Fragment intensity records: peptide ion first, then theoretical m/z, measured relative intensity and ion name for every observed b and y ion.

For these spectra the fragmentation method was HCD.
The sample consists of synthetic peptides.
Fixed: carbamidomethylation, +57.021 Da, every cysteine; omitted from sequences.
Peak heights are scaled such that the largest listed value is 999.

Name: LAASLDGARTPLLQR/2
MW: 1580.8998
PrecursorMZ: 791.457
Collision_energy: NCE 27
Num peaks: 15
175.119 120 y1
185.128 10 b2
343.198 17 b4
506.307 999 y9 2+
563.820 64 y10 2+
571.309 16 b6
626.398 23 y5
628.330 40 b7
699.397 13 y13 2+
727.446 54 y6
855.468 19 b9
956.516 13 b10
1166.653 15 b12
1279.737 39 b13
1407.795 58 b14

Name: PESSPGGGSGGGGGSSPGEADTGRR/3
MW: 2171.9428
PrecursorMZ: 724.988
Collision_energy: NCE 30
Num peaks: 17
227.103 275 b2
245.148 110 y4 2+
314.135 107 b3
338.180 29 y6 2+
401.167 140 b4
479.739 36 y9 2+
489.289 45 y4
680.814 38 y15 2+
709.324 96 y16 2+
781.351 41 y18 2+
809.862 68 y19 2+
838.373 157 y20 2+
886.899 999 y21 2+
930.415 191 y22 2+
958.470 120 y9
973.931 644 y23 2+
1038.452 202 y24 2+

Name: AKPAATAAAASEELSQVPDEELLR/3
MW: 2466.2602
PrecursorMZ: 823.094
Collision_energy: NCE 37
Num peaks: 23
175.119 330 y1
200.139 125 b2
288.203 38 y2
297.192 19 b3
341.698 33 b8 2+
401.287 87 y3
436.230 103 y7 2+
439.266 24 b5
530.330 97 y4
611.351 31 b7
659.372 272 y5
682.388 60 b8
685.352 22 b15 2+
753.425 78 b9
774.399 120 y6
824.462 97 b10
871.452 999 y7
911.495 53 b11
970.520 158 y8
1040.537 51 b12
1098.579 61 y9
1169.580 99 b13
1185.611 119 y10

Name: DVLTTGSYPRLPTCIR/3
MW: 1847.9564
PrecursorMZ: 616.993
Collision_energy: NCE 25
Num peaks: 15
175.119 12 y1
215.103 387 b2
323.671 3 y5 2+
328.187 131 b3
429.234 68 b4
506.790 36 y8 2+
530.282 7 b5
588.321 39 y9 2+
602.322 4 b11 2+
631.837 57 y10 2+
646.334 9 y5
660.348 327 y11 2+
710.872 588 y12 2+
761.396 999 y13 2+
817.938 801 y14 2+

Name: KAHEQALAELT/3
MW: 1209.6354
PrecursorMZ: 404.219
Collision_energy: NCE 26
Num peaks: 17
120.066 999 y1
200.139 12 b2
233.150 86 y2
233.624 27 b4 2+
297.653 33 b5 2+
333.172 123 b6 2+
337.198 50 b3
389.714 357 b7 2+
425.233 615 b8 2+
466.241 30 b4
489.754 662 b9 2+
546.296 50 b10 2+
594.299 33 b5
665.337 107 b6
778.421 150 b7
849.458 173 b8
978.500 359 b9

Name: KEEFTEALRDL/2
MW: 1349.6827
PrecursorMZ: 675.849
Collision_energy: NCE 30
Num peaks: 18
247.129 22 y2
258.145 155 b2
387.187 121 b3
403.230 106 y3
516.314 101 y4
534.256 46 b4
552.788 100 b9 2+
587.351 353 y5
610.301 155 b10 2+
635.304 33 b5
716.394 352 y6
764.346 55 b6
817.441 628 y7
835.383 35 b7
948.467 43 b8
964.510 599 y8
1093.552 999 y9
1222.595 795 y10

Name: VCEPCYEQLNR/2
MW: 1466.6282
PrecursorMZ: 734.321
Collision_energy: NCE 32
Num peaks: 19
175.119 49 y1
260.106 322 b2
289.162 72 y2
389.149 94 b3
402.246 64 y3
491.724 16 y7 2+
530.305 120 y4
540.251 335 y8 2+
604.772 2 y9 2+
646.232 3 b5
659.347 128 y5
684.787 4 y10 2+
809.296 3 b6
822.410 165 y6
938.338 2 b7
982.441 125 y7
1079.494 999 y8
1208.536 229 y9
1368.567 18 y10

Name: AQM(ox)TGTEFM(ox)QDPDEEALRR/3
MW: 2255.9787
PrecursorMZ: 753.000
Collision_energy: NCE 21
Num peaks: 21
175.119 15 y1
200.103 788 b2
258.174 10 y4 2+
347.138 228 b3
387.217 61 y6 2+
448.186 108 b4
493.257 266 y8 2+
505.208 40 b5
550.770 35 y9 2+
606.255 21 b6
614.799 28 y10 2+
688.317 65 y11 2+
761.851 141 y12 2+
773.426 11 y6
826.373 102 y13 2+
876.896 134 y14 2+
905.407 425 y15 2+
955.931 612 y16 2+
985.506 44 y8
1029.449 999 y17 2+
1272.487 27 b11

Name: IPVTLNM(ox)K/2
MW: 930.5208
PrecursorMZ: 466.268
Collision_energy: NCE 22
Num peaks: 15
147.113 5 y1
211.144 76 b2
294.148 3 y2
310.213 28 b3
361.199 19 y6 2+
408.191 16 y3
409.726 999 y7 2+
411.260 11 b4
521.275 22 y4
524.344 4 b5
622.323 102 y5
638.387 3 b6
721.391 112 y6
785.423 3 b7
818.444 107 y7

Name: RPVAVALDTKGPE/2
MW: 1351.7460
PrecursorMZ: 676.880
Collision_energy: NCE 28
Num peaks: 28
148.060 344 y1
245.113 858 y2
254.161 24 b2
297.690 12 b6 2+
302.135 999 y3
353.230 22 b3
354.232 15 b7 2+
411.745 46 b8 2+
424.267 31 b4
430.230 165 y4
462.269 35 b9 2+
523.335 113 b5
526.317 109 b10 2+
531.277 416 y5
554.827 343 b11 2+
594.372 96 b6
603.354 107 b12 2+
646.304 35 y6
707.456 151 b7
759.388 19 y7
822.483 535 b8
830.425 28 y8
923.531 283 b9
929.494 11 y9
1000.531 8 y10
1051.626 479 b10
1108.647 245 b11
1196.652 33 y12

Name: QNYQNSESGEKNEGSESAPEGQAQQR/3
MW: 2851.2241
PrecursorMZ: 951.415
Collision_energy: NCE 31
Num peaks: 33
175.119 17 y1
243.109 9 b2
303.178 12 y2
406.172 63 b3
431.236 18 y3
457.228 183 y8 2+
492.746 16 y9 2+
502.273 34 y4
534.231 25 b4
630.332 12 y5
648.274 6 b5
687.353 84 y6
816.396 28 y7
826.843 8 b15 2+
858.401 20 y16 2+
864.348 7 b7
891.364 8 b16 2+
913.449 494 y8
934.880 7 b17 2+
951.433 999 y18 2+
984.486 56 y9
994.949 27 y19 2+
1059.470 23 y20 2+
1071.518 74 y10
1102.986 25 y21 2+
1160.008 48 y22 2+
1200.560 20 y11
1224.037 34 y23 2+
1287.592 15 y12
1344.614 35 y13
1379.582 8 b12
1473.656 14 y14
1587.699 13 y15